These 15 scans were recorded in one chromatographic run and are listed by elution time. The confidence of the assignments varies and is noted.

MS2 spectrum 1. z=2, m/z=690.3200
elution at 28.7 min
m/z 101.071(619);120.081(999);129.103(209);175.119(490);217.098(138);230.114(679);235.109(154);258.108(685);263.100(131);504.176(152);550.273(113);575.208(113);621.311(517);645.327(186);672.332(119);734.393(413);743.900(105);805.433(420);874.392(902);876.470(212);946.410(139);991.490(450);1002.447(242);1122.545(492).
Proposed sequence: AE(cam)MDAAIASC(cam)KR (confidence 0.40); alternatively (cam)-AEMDAAIASC(cam)KR (confidence 0.30); alternatively none of these (confidence 0.30)
The fragments leave the site open.
Assigned peaks (first sequence):
175.119,y(1)
550.273,y(4)
621.311,y(5)
734.393,y(6)
805.433,y(7)
876.470,y(8)
991.490,y(9)
1122.545,y(10)
258.108,b(2)
504.176,b(4)
575.208,b(5)
230.114,a(2)

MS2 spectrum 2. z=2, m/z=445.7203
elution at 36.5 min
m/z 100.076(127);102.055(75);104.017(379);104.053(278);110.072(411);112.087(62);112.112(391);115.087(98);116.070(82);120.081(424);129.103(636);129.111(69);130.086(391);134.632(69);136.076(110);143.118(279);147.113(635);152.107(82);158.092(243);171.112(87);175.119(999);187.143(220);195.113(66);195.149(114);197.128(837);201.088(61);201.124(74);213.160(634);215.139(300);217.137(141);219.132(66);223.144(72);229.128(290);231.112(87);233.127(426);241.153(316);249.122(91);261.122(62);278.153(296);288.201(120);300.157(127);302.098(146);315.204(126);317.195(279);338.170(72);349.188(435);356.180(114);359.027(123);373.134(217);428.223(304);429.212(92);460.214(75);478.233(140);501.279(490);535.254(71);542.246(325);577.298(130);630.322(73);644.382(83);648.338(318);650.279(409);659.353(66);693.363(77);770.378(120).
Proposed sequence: (+26)-LTDADAMK (confidence 0.85); alternatively none of these (confidence 0.15)
Modified residues: an acetaldehyde adduct on the N-terminus
Matched intensity: 38%
Backbone bonds with an ion: 5 of 7
Protein match: ATP synthase F(1) complex subunit alpha, mitochondrial (ATP5F1A, P25705)
Residues: 263-270
Assigned peaks:
147.113,y(1)
278.153,y(2)
349.188,y(3)
535.254,y(5)
650.279,y(6)
241.153,b(2)
356.180,b(3)
542.246,b(5)
129.103,y(1)-18
130.086,y(1)-17
261.122,y(2)-17
223.144,b(2)-18
338.170,b(3)-18
112.112,a(1)
213.160,a(2)
302.098,DAD internal
373.134,DADA internal
104.053,imm(M)

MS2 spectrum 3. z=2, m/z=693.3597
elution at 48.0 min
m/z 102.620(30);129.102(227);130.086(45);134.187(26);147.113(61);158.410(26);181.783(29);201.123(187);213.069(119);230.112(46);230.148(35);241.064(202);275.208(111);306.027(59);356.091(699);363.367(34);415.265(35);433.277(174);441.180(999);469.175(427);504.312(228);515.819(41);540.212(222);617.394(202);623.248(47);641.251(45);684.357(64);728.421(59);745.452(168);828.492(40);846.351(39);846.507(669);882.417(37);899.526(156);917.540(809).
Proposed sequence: C(pyrocam)PDIATQLAGTKK (confidence 0.75); alternatively none of these (confidence 0.25)
Assigned peaks:
147.113,y(1)
275.208,y(2)
433.277,y(4)
504.312,y(5)
617.394,y(6)
745.452,y(7)
846.507,y(8)
917.540,y(9)
515.819,y(10)^2
241.064,b(2)
356.091,b(3)
469.175,b(4)
540.212,b(5)
641.251,b(6)
129.102,y(1)-18
130.086,y(1)-17
415.265,y(4)-18
728.421,y(7)-17
828.492,y(8)-18
899.526,y(9)-18
623.248,b(6)-18
213.069,a(2)
441.180,a(4)
684.357,parent-18^2
230.112,TQ internal
230.148,TK internal

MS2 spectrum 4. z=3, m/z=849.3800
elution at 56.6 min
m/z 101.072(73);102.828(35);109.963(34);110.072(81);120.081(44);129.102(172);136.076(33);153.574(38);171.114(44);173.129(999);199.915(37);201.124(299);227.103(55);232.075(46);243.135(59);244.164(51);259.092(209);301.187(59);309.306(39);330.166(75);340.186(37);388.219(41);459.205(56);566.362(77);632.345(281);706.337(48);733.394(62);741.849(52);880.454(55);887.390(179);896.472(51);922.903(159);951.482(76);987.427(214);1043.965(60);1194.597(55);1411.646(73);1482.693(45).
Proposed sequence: TVEEIEAC(cam)MAGC(cam)DKAFTPFSGPK selected as M+1 (confidence 0.99)
Modified residues: carbamidomethylation on C8 and carbamidomethylation on C12
Matched intensity: 85%
Backbone bonds with an ion: 16 of 22
Protein match: Xaa-Pro dipeptidase (PEPD, P12955)
Residues: 471-493
Assigned peaks:
244.164,y(2)
301.187,y(3)
388.219,y(4)
632.345,y(6)
733.394,y(7)
880.454,y(8)
951.482,y(9)
1194.597,y(11)
1411.646,y(13)
706.337,y(13)^2
1482.693,y(14)
741.849,y(14)^2
887.390,y(16)^2
922.903,y(17)^2
987.427,y(18)^2
1043.965,y(19)^2
201.124,b(2)
330.166,b(3)
459.205,b(4)
129.102,y(1)-18
173.129,a(2)
232.075,AC(cam) internal
243.135,EI internal
259.092,EE internal
120.081,imm(F)

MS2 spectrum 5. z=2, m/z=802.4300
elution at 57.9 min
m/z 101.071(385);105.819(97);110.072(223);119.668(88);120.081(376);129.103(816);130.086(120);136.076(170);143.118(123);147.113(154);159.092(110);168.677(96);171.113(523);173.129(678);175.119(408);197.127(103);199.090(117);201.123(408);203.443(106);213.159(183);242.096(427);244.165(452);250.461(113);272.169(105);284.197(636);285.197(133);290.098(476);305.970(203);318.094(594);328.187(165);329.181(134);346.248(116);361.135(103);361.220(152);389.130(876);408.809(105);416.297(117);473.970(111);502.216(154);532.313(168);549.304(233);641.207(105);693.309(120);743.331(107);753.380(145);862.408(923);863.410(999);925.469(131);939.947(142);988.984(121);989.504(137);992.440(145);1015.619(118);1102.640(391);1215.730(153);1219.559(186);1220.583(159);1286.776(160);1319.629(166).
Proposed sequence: (+26)-C(cam)MALSTAVLVGEAKK (confidence 0.85); alternatively none of these (confidence 0.15)
Modified residues: an acetaldehyde adduct on the N-terminus and carbamidomethylation on C1
Matched intensity: 35%
Backbone bonds with an ion: 7 of 14
Protein match: Methylmalonate-semialdehyde/malonate-semialdehyde dehydrogenase [acylating], mitochondrial (ALDH6A1, Q02252)
Residues: 317-331
Assigned peaks:
147.113,y(1)
346.248,y(3)
532.313,y(5)
1015.619,y(10)
1102.640,y(11)
1215.730,y(12)
1286.776,y(13)
318.094,b(2)
389.130,b(3)
502.216,b(4)
129.103,y(1)-18
130.086,y(1)-17
743.331,b(7)-18
290.098,a(2)
361.135,a(3)
284.197,AVL internal
329.181,EAK internal

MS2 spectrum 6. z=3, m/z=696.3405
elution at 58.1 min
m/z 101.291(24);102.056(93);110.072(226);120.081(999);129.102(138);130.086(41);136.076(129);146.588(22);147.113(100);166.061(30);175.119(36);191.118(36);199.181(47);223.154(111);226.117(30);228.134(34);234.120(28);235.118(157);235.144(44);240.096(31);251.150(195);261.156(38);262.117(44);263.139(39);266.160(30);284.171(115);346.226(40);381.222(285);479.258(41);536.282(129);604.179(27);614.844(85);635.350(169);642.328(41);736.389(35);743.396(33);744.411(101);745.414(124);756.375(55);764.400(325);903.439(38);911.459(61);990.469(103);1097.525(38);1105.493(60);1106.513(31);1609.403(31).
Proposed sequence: HLLN(deam)GVEFADSFNFNPHK (confidence 0.98)
Modified residues: deamidation on N4
Matched intensity: 79%
Backbone bonds with an ion: 14 of 17
Protein match: Aromatic-L-amino-acid decarboxylase (DDC, P20711)
Residues: 286-303
Assigned peaks:
147.113,y(1)
284.171,y(2)
381.222,y(3)
191.118,y(3)^2
642.328,y(5)
756.375,y(6)
903.439,y(7)
990.469,y(8)
1105.493,y(9)
251.150,b(2)
479.258,b(4)
536.282,b(5)
635.350,b(6)
764.400,b(7)
911.459,b(8)
1097.525,b(10)
129.102,y(1)-18
130.086,y(1)-17
266.160,y(2)-18
346.226,b(3)-18
223.154,a(2)
235.118,PH internal
262.117,FN internal
102.056,imm(E)
110.072,imm(H)
120.081,imm(F)

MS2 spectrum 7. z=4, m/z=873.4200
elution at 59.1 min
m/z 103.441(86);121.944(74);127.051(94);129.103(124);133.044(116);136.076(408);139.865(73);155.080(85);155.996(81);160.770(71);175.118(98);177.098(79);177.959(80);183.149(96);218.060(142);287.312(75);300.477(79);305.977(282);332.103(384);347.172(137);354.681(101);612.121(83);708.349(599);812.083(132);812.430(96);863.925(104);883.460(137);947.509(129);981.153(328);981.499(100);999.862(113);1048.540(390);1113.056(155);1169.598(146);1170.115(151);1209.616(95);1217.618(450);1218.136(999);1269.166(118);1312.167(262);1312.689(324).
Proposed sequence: C(cam)GNC(cam)GPGYSTPLEAMKGPREEIVYLPC(cam)IYR selected as M+3 (confidence 0.60); alternatively none of these (confidence 0.40)
Assigned peaks:
175.118,y(1)
708.349,y(5)
354.681,y(5)^2
1217.618,y(20)^2
812.083,y(20)^3
218.060,b(2)
332.103,b(3)
133.044,a(1)
136.076,imm(Y)

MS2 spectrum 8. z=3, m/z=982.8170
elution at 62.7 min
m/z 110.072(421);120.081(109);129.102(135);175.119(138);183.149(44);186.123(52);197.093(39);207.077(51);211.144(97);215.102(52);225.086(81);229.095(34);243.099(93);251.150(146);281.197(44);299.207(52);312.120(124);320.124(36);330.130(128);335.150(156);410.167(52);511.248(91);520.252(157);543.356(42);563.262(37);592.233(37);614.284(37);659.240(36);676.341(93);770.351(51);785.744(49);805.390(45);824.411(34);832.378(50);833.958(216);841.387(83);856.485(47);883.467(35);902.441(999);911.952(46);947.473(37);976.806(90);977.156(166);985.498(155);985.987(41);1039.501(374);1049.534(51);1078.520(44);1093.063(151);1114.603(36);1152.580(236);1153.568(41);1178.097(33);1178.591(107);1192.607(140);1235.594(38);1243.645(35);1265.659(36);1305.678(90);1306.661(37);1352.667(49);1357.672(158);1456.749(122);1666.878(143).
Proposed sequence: (ac)-EASFDGISKFEVNNTILHPEIVEC(cam)R (confidence 0.85); alternatively none of these (confidence 0.15)
Modified residues: acetylation on the N-terminus and carbamidomethylation on C24
Matched intensity: 70%
Backbone bonds with an ion: 16 of 24
Protein match: Xaa-Pro dipeptidase (PEPD, P12955)
Residues: 160-184
Assigned peaks:
175.119,y(1)
335.150,y(2)
563.262,y(4)
676.341,y(5)
805.390,y(6)
902.441,y(7)
1039.501,y(8)
520.252,y(8)^2
1152.580,y(9)
1265.659,y(10)
911.952,y(15)^2
985.498,y(16)^2
1049.534,y(17)^2
1093.063,y(18)^2
1178.097,y(20)^2
1352.667,y(23)^2
243.099,b(2)
330.130,b(3)
592.233,b(5)
841.387,b(15)^2
1192.607,b(21)^2
1306.661,b(23)^2
511.248,y(8)-18^2
225.086,b(2)-18
312.120,b(3)-18
832.378,b(15)-18^2
215.102,a(2)
976.806,parent-18^3
977.156,parent-17^3
229.095,NN internal
251.150,LH internal
320.124,FDG internal
110.072,imm(H)
120.081,imm(F)

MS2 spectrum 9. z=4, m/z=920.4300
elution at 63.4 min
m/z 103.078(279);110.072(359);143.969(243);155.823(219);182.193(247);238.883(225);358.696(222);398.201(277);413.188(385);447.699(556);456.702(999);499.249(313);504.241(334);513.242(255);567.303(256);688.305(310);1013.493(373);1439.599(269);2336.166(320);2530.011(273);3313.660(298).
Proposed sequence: C(cam)REEIHSLLGDGASITWNHLDQMPYTTMC(cam)IK selected as M+2 (confidence 0.35); alternatively C(cam)REEIHSLLGDGASITWN(deam)HLDQMPYTTMC(cam)IK selected as M+1 (confidence 0.20); alternatively none of these (confidence 0.45)
Either deamidation, or the instrument picked a heavier isotope.
Assigned peaks (first sequence):
1013.493,y(8)
688.305,b(5)
413.188,b(6)^2
456.702,b(7)^2
513.242,b(8)^2
447.699,b(7)-18^2
504.241,b(8)-18^2
110.072,imm(H)

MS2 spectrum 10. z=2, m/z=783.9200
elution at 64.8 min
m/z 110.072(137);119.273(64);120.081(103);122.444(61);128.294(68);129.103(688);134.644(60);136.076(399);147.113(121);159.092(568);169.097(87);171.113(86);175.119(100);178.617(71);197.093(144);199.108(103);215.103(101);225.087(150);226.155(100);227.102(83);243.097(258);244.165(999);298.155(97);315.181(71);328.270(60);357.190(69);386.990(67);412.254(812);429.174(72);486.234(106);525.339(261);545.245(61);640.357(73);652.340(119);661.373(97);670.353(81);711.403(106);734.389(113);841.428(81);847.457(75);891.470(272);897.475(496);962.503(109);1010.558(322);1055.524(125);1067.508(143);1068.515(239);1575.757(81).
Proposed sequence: (ac)-EAWKIWADIPAPK (confidence 0.85); alternatively none of these (confidence 0.15)
Modified residues: acetylation on the N-terminus
Matched intensity: 64%
Backbone bonds with an ion: 10 of 12
Protein match: Alpha-aminoadipic semialdehyde dehydrogenase (ALDH7A1, P49419)
Residues: 97-109
Assigned peaks:
147.113,y(1)
244.165,y(2)
412.254,y(4)
525.339,y(5)
640.357,y(6)
711.403,y(7)
897.475,y(8)
1010.558,y(9)
243.097,b(2)
429.174,b(3)
670.353,b(5)
129.103,y(1)-18
226.155,y(2)-18
225.087,b(2)-18
652.340,b(5)-18
215.103,a(2)
169.097,PA internal
315.181,WK internal
486.234,IWAD internal
159.092,imm(W)

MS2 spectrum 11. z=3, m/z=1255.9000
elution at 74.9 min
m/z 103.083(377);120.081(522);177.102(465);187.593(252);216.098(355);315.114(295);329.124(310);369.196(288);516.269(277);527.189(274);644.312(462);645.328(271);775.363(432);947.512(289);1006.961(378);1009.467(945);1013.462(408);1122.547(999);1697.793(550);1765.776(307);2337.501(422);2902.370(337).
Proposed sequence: GFSQEELETC(cam)M(ox)INQAPGC(cam)PDYSILSFMGAFHGR (confidence 0.55); alternatively none of these (confidence 0.45)
Assigned peaks:
369.196,y(3)
516.269,y(4)
775.363,y(7)
1009.467,y(9)
1122.547,y(10)
1697.793,y(15)
177.102,a(2)
216.098,SQ internal
527.189,PGC(cam)PD internal
120.081,imm(F)

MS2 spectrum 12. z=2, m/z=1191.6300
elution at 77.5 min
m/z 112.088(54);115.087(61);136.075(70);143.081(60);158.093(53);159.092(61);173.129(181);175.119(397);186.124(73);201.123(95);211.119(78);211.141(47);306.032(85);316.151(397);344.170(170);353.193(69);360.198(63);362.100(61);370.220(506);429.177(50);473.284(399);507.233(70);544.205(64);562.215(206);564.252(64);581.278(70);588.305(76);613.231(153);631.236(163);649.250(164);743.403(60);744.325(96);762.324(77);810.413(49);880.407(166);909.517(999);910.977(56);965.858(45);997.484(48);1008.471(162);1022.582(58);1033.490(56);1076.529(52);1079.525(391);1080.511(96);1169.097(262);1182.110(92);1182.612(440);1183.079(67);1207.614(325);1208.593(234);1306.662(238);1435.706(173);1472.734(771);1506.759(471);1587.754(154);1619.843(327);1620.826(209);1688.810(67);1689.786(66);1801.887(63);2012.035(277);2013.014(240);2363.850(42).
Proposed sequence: AAARPLLTDLYQATMALGYWR selected as M+1 (confidence 0.99)
Modified residues: none
Matched intensity: 44%
Backbone bonds with an ion: 11 of 20
Protein match: Nicotinate phosphoribosyltransferase (NAPRT, Q6XQN6)
Residues: 11-31
Assigned peaks:
175.119,y(1)
581.278,y(4)
997.484,y(8)
1472.734,y(12)
1587.754,y(13)
1688.810,y(14)
1801.887,y(15)
2012.035,y(17)
143.081,b(2)
370.220,b(4)
909.517,b(9)
1022.582,b(10)
743.403,b(14)^2
158.093,y(1)-17
344.170,y(2)-17
507.233,y(3)-17
564.252,y(4)-17
353.193,b(4)-17
115.087,a(2)
186.124,a(3)
1182.110,parent-18^2
1182.612,parent-17^2
112.088,imm(R-17)
136.075,imm(Y)
159.092,imm(W)

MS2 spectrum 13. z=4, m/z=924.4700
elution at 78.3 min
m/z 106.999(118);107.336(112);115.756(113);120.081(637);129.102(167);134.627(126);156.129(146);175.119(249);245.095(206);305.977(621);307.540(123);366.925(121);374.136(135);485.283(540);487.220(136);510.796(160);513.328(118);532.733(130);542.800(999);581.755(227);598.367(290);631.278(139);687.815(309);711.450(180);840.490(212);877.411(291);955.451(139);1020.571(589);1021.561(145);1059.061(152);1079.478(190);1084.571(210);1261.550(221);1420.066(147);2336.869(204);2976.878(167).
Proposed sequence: TMLFNIHSLEWDKQLC(cam)EFFGIPM(ox)EILPNVR selected as M+1 (confidence 0.50); alternatively TMLFN(deam)IHSLEWDKQLC(cam)EFFGIPM(ox)EILPNVR (confidence 0.05); alternatively none of these (confidence 0.45)
Either deamidation, or the instrument picked a heavier isotope.
Assigned peaks (first sequence):
175.119,y(1)
485.283,y(4)
598.367,y(5)
711.450,y(6)
840.490,y(7)
1084.571,y(9)
542.800,y(9)^2
510.796,y(9)-64^2
374.136,PM(ox)E internal
487.220,IPM(ox)E internal
120.081,imm(F)

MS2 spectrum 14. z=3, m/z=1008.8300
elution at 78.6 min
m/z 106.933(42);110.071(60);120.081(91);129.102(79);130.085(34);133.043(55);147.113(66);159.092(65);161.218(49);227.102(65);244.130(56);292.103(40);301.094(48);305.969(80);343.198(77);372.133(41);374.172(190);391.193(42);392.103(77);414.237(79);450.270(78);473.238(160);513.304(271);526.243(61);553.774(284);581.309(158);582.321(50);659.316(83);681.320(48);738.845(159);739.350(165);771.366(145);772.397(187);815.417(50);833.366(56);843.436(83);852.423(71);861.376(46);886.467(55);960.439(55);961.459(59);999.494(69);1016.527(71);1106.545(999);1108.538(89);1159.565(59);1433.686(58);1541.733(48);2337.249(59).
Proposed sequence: DKVAVPEFVWLAAC(cam)C(cam)AVPGGGWAMGFVK selected as M+2 (confidence 0.90)
Modified residues: carbamidomethylation on C14 and carbamidomethylation on C15
Matched intensity: 61%
Backbone bonds with an ion: 9 of 27
Protein match: Endonuclease domain-containing 1 protein (ENDOD1, O94919)
Residues: 211-238
Assigned peaks:
147.113,y(1)
450.270,y(4)
581.309,y(5)
1106.545,y(11)
553.774,y(11)^2
244.130,b(2)
343.198,b(3)
414.237,b(4)
513.304,b(5)
886.467,b(8)
129.102,y(1)-18
130.085,y(1)-17
861.376,y(17)-17^2
227.102,b(2)-17
374.172,PEF internal
392.103,AC(cam)C(cam) internal
473.238,VPEF internal
526.243,PGGGWA internal
659.316,PEFVW internal
120.081,imm(F)
133.043,imm(C(cam))
159.092,imm(W)

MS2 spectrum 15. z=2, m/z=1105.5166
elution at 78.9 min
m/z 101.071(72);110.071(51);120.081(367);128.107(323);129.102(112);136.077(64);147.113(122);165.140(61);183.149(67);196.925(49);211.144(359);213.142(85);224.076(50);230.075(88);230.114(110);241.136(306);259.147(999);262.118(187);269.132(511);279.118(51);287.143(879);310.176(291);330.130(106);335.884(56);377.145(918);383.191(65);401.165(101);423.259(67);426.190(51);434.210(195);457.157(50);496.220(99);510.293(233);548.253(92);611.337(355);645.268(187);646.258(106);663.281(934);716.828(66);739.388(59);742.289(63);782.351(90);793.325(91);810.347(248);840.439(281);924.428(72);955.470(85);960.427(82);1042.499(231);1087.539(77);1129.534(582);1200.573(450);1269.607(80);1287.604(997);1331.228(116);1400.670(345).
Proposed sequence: (ac)-LMFNDFLSASSDTQTSLYK (confidence 0.80); alternatively none of these (confidence 0.20)
Assigned peaks:
147.113,y(1)
310.176,y(2)
423.259,y(3)
510.293,y(4)
611.337,y(5)
840.439,y(7)
955.470,y(8)
1042.499,y(9)
1129.534,y(10)
1200.573,y(11)
1287.604,y(12)
287.143,b(2)
434.210,b(3)
548.253,b(4)
663.281,b(5)
810.347,b(6)
129.102,y(1)-18
269.132,b(2)-18
645.268,b(5)-18
646.258,b(5)-17
793.325,b(6)-17
128.107,a(1)
259.147,a(2)
782.351,a(6)
230.075,ND internal
230.114,TQ internal
262.118,FN internal
279.118,MF internal
377.145,FND internal
101.071,imm(Q)
120.081,imm(F)
136.077,imm(Y)

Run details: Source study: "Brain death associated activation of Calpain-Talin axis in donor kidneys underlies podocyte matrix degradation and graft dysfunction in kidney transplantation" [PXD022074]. The sample derives from Homo sapiens. Conditions of this sample: run type: fraction series; material: kidney cortex biopsy, pooled; fraction: gel slice 13. Peptides were generated by digestion with trypsin. The instrument used was Q Exactive HF.